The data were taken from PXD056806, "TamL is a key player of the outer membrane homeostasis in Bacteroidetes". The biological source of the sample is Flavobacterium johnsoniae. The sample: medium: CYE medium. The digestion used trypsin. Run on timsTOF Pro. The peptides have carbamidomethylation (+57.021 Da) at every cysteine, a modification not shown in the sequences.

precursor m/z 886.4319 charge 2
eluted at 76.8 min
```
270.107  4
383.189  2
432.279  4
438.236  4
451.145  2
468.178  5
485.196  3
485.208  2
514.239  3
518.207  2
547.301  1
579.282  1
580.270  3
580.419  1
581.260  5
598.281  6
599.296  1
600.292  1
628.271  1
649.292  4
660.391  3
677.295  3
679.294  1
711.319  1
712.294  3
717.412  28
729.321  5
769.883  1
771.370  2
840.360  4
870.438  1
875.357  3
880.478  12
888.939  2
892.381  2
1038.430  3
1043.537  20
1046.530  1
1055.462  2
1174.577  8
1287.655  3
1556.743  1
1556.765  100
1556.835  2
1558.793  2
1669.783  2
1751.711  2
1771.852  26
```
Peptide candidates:
* TNPGDLMYYGIDATIK [almost certain]
Mods: none
Elemental formula: C79H122N18O26S
Theoretical neutral mass: 1770.8498 Da
Mass error: -0.3 ppm
Matched intensity: 86%
Backbone bonds with an ion: 9 of 15
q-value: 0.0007
Protein match: Thrombospondin type 3 repeat-containing protein (SAMN05444388_109118, A0A1M5S404)
Taxon: Flavobacterium johnsoniae
Identified fragments: internal-PGD = 270.11, internal-PGDL = 383.19, y4 = 432.28, b5-NH3 = 468.18, b5 = 485.20, y5 = 547.30, y10-NH3 2+ = 579.28, b6-H2O = 580.27, b6-NH3 = 581.26, b6 = 598.28, y6 = 660.39, internal-PGDLMY = 677.30, b7-H2O = 711.32, b7-NH3 = 712.29, y7 = 717.41, b7 = 729.32, y14-H2O 2+ = 769.88, b8-NH3 = 875.36, y8 = 880.48, b8 = 892.38, b9-NH3 = 1038.43, y9 = 1043.54, b9 = 1055.46, y10 = 1174.58, y11 = 1287.66, y14 = 1556.77, p = 1771.85